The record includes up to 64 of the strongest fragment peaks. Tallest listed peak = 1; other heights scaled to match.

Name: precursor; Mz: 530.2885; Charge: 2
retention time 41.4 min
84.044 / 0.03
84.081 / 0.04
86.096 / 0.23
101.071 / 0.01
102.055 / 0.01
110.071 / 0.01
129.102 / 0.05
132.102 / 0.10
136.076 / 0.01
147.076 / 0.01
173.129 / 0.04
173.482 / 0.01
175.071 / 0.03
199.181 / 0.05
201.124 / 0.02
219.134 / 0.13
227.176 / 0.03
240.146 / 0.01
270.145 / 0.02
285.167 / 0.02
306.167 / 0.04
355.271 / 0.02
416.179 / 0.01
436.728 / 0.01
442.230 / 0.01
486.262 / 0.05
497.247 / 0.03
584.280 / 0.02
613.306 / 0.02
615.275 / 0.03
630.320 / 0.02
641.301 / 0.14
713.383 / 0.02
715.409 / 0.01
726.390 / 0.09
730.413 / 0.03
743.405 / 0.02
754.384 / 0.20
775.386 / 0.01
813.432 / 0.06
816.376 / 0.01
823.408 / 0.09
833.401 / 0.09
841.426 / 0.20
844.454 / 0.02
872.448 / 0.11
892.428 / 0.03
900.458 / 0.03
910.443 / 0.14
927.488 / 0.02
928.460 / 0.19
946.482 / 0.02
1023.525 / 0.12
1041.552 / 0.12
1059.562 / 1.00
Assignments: [(84.044, "immonium Q-17"), (84.081, "immonium K-17"), (86.096, "immonium L/I"), (101.071, "immonium Q"), (132.102, "y1"), (199.181, "a2"), (201.124, "y2-18"), (219.134, "y2"), (227.176, "b2"), (355.271, "b3"), (416.179, "int. KDGD"), (713.383, "b7"), (816.376, "y8-17"), (833.401, "y8"), (946.482, "y9"), (1059.562, "p")]
Putative peptide: LLKDGDAQSL
Probability correct: 99%
Bonds covered: 6 of 9 | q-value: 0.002 | Residues the ladder does not order: D4-A7
Probably mixed in: RQPDSGISSI, charge 2, m/z 530.28; its peaks: b2 285.167, y3 306.167, b4 497.247, b5 584.280, b6 641.301, b7 754.384, y8 775.386

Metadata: Source species: Homo sapiens. Conditions of this sample: run type: fraction series; strain: SK-N-MC expressing HLA-A*02:01; material: cells; health: Ewing sarcoma; treatment: untreated; extract: HLA class I peptides (bb7.2 immunoprecipitation); fraction: 4. No protease was added before measurement. Instrument used: Orbitrap Fusion.